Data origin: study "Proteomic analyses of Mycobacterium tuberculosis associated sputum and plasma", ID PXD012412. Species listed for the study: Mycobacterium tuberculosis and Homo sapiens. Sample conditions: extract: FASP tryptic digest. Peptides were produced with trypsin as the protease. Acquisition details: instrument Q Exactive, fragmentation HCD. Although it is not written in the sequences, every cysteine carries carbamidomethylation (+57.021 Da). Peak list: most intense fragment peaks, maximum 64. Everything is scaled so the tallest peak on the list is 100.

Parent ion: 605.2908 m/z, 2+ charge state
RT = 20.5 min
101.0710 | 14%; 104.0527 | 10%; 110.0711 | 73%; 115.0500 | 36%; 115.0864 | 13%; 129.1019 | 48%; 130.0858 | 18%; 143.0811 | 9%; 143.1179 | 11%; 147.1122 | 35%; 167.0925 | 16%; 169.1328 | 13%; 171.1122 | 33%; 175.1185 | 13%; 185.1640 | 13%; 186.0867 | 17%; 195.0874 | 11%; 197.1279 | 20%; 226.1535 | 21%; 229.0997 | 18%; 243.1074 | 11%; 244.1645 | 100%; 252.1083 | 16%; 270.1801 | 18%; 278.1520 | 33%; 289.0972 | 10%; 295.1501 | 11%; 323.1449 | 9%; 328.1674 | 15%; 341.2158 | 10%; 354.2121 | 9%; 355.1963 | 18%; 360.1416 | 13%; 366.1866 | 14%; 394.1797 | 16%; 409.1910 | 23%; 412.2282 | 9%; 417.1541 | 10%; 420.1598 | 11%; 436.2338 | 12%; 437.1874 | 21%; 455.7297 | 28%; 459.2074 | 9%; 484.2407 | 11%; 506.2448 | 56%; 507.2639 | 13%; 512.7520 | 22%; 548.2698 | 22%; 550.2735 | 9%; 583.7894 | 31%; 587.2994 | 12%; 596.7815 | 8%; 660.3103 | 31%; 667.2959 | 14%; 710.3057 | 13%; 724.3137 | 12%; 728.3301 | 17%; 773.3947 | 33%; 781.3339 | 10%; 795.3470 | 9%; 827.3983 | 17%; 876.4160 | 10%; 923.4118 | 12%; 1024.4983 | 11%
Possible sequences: {"(+43.01)-AAGGHLCQQPK": "highly likely, 90%"}
PTMs: carbamylation on the N-terminus
Elemental formula: C49H80N18O16S
Theoretical neutral mass: 1208.5720 Da
Backbone bonds with an ion: 9 of 10
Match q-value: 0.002
Source protein: Mucin-5B (MUC5B, Q9HC84)
Organism: Homo sapiens
Observed mass: 1208.567 Da
Stretches of unproven order: none
Annotated peaks: 101.0710 [immonium Q], 110.0711 [immonium H], 115.0500 [b1], 129.1019 [y1-H2O], 130.0858 [y1-NH3], 147.1122 [y1], 167.0925 [internal GH-CO], 186.0867 [b2], 195.0874 [internal GH], 226.1535 [y2-H2O], 243.1074 [b3], 244.1645 [y2], 252.1083 [internal GGH], 289.0972 [internal CQ], 323.1449 [internal AGGH], 354.2121 [y3-H2O], 355.1963 [y3-NH3], 409.1910 [a5], 417.1541 [internal CQQ], 437.1874 [b5], 455.7297 [y7(2+)], 484.2407 [y8(2+)], 512.7520 [y9(2+)], 548.2698 [y10(2+)], 550.2735 [b6], 596.7815 [parent-NH3(2+)], 660.3103 [y5], 710.3057 [b7], 773.3947 [y6], 1024.4983 [y9]